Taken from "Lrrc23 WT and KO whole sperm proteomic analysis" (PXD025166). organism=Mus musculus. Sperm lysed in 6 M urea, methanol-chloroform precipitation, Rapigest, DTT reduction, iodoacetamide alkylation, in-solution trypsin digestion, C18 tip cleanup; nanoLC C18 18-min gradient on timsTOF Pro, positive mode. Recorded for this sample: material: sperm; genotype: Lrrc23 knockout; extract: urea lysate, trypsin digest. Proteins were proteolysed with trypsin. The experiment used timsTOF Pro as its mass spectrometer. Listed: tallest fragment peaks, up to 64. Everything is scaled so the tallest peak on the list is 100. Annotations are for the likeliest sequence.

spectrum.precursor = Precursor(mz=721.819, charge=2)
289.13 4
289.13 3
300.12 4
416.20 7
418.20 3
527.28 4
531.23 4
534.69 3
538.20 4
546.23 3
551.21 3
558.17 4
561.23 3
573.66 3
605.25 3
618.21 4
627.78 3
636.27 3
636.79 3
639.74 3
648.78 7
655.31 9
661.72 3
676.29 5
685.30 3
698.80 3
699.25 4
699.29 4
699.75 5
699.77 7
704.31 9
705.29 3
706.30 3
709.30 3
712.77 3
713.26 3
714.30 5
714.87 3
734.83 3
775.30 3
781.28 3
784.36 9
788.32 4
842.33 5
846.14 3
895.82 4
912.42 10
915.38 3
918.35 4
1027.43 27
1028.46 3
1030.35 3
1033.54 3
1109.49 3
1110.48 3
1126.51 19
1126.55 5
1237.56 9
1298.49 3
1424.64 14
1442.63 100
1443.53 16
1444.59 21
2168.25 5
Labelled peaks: [(655.31, "y_6"), (784.36, "y_7 +E"), (912.42, "y_8 +Q"), (1027.43, "y_9 +D"), (1126.51, "y_10 +V"), (627.78, "y_11^2 +Q"), (416.20, "b_3 +[Carbamidomethyl]-MQV"), (531.23, "b_4 +D"), (788.32, "b_6 +QE"), (648.78, "b_11^2"), (1109.49, "y_10-NH3"), (1237.56, "y_11-NH3"), (289.13, "a_2"), (1442.63, "p")]
Potential peptides:
1) [Carbamidomethyl]-MQVDQEEGGHQK: 75%
2) M[Carbamidomethyl]QVDQEEGGHQK: 15%
Positional isomers that this scan does not fully resolve.
Source protein: Heat shock 70 kDa protein 4L (Hspa4l, P48722)
Precursor neutral mass: 1441.623 Da